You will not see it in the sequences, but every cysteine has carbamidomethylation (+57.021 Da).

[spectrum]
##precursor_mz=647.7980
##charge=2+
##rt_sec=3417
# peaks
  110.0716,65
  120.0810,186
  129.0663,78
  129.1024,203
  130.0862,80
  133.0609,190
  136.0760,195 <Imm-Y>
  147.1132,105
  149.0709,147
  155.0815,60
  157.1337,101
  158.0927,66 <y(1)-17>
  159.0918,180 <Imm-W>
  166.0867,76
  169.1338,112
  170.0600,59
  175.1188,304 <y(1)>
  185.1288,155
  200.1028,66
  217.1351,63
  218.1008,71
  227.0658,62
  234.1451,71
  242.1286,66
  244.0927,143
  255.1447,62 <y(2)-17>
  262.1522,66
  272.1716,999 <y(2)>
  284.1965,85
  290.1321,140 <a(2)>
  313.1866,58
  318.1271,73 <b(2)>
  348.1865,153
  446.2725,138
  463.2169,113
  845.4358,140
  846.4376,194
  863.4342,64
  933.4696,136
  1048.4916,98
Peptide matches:
#1 WMIAEGYGDPR: probable, 90%
PTMs: none; Elemental formula: C58H83N15O17S; Monoisotopic mass: 1293.5812 Da; Bond coverage: 3 of 10; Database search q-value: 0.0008; From protein: Aconitate hydratase B (PHATRDRAFT_26290, B7FUR4); Protein positions: 742-752; Taxon: Phaeodactylum tricornutum

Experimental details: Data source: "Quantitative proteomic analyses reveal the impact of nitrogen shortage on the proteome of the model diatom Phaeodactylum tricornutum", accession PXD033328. The biological source of the sample is Phaeodactylum tricornutum. Sample conditions: strain: Pt1 CCMP2561; material: cells; time: 7 days. The protease here was trypsin. These are HCD spectra acquired on Q Exactive HF.